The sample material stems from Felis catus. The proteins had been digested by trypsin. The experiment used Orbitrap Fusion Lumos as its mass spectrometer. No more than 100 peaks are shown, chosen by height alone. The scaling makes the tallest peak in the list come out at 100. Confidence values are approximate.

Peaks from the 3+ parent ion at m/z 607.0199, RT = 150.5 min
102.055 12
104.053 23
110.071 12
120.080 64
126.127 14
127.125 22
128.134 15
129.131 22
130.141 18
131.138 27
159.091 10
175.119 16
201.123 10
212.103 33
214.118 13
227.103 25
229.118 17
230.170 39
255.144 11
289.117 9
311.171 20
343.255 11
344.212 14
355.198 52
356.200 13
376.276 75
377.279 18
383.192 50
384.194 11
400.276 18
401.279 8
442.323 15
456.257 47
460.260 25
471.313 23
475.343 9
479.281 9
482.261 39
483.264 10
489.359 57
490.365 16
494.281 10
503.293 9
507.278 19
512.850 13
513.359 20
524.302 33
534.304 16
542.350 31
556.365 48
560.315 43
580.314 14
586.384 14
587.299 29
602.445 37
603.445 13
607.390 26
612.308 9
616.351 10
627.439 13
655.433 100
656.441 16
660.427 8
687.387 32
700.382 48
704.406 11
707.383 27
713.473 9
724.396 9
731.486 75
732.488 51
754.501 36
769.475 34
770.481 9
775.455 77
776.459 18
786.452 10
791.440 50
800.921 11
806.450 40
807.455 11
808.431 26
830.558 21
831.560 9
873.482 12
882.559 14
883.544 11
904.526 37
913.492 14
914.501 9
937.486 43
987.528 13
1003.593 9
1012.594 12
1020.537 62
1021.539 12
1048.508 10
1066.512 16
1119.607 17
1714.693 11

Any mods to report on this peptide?
Yes, modified as follows: a TMT 6/10/11-plex tag on the N-terminus.

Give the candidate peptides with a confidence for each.
[TMT6plex]-VLNVNLMGTFNVIR
Estimated confidence: very high
Alternatives: nothing close

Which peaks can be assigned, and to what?
104.053 is imm(M), 120.080 is imm(F), 126.127 is reporter ion, 127.125 is reporter ion, 128.134 is reporter ion, 129.131 is reporter ion, 130.141 is reporter ion, 131.138 is reporter ion, 175.119 is y1, 230.170 is whole tag, 442.323 is b2, 556.365 is b3, 627.439 is a4, 655.433 is b4, 656.441 is b4 M+1, 769.475 is b5, 770.481 is b5 M+1, 806.450 is y7, 807.455 is y7 M+1, 882.559 is b6, 937.486 is y8

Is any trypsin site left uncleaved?
There are none.

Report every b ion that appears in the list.
b2, b3, b4, b5 and b6.

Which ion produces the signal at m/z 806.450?
m/z 806.450 is due to y7, that is, the last 7 residues (GTFNVIR), charge 1+.

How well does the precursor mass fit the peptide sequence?
The calculated m/z comes out at 607.0202, for an error of -0.5 ppm.